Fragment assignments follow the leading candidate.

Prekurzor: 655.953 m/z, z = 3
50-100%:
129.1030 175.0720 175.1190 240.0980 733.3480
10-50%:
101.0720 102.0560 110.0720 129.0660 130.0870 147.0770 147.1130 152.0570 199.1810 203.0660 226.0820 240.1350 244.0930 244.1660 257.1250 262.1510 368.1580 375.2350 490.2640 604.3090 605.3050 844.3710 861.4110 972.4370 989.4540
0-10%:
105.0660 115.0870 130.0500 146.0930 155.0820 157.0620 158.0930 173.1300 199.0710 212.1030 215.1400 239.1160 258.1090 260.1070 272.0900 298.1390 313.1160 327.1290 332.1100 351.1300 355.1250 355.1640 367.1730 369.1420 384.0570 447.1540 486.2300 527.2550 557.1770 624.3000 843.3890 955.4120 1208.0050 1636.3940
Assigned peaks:
ion	m/z
y1	175.12
y2	262.15
y3	375.24
y4	490.26
y5	604.31
y6	733.35
y6^2	367.17
y7	861.41
y8	989.45
b2	175.07
y1-17	158.09
y7-18	843.39
y7-17	844.37
y8-17	972.44
y8-18^2	486.23
b2-18	157.06
b3-18	244.09
a2	147.08
int. SD	203.07
int. EQ-18	240.10
int. QQ	257.13
int. EQ	258.11
int. SDE	332.11
imm(Q)	101.07
imm(E)	102.06
Leading candidate: SSSSDEQQQQQENDISR (confident)
Bond coverage: 9 of 16; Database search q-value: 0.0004; Source protein: MICOS complex subunit mic19 (NCU02013, Q7SFL9); Measured neutral mass: 1964.837 Da; Order taken from the database: S3-Q9

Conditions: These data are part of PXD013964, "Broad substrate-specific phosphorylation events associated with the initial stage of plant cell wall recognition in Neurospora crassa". Material from Neurospora crassa was analysed. Experimental condition: strain: FGSC 2489; genotype: wild type; medium: Vogel's salts, pre-grown on 2% sucrose; treatment: D-galacturonic acid + L-rhamnose; dose: 1 mM each; time: 2 minute. Proteins were subjected to digestion with trypsin. Acquisition was done on Q Exactive.